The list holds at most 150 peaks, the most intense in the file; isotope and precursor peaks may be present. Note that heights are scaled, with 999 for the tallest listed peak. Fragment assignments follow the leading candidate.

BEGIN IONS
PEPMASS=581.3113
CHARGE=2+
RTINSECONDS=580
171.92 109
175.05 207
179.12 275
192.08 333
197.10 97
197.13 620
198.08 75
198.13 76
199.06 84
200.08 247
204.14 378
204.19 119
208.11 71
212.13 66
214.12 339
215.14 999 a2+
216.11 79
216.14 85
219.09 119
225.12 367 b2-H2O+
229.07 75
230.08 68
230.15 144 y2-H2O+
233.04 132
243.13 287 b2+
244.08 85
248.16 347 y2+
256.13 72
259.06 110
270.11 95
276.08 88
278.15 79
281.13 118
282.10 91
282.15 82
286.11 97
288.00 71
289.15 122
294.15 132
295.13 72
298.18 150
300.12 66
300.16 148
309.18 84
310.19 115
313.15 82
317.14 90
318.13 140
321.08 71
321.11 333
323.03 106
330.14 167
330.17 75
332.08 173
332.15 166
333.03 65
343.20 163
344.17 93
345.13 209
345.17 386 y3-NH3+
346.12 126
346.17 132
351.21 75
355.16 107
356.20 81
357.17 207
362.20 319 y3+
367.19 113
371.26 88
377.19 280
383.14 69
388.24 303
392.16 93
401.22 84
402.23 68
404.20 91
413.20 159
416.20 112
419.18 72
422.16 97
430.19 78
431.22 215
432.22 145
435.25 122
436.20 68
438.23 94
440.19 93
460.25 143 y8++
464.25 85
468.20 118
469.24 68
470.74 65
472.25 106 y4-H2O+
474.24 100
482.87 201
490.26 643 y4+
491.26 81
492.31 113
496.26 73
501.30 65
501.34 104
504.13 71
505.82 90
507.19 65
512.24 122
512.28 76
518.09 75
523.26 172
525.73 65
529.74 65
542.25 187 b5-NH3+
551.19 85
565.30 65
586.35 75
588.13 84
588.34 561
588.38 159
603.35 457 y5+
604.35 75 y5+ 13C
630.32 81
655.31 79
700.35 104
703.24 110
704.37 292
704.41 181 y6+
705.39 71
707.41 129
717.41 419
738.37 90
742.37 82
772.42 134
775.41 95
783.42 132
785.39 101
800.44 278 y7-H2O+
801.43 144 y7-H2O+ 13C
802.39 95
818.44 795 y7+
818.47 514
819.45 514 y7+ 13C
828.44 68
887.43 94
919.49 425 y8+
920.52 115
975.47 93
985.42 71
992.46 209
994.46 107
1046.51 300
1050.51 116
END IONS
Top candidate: ELTNTLQNTK
Reliability: confident
Modifications: none
Formula: C48H84N14O19
Calculated monoisotopic mass: 1160.6037 Da
Precursor mass error: +3.7 ppm
Cleavages seen: 7 of 9
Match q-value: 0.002
Measured neutral mass: 1160.608 Da
Order not fixed by the main ion series: E1-L2, T9-K10

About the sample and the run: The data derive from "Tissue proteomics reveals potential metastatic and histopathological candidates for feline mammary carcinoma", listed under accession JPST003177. Tissue protein extraction and digestion, shotgun LC-MS/MS proteomics. Sample details: organism: Felis catus; health: feline mammary carcinoma. Peptides were produced with trypsin as the protease.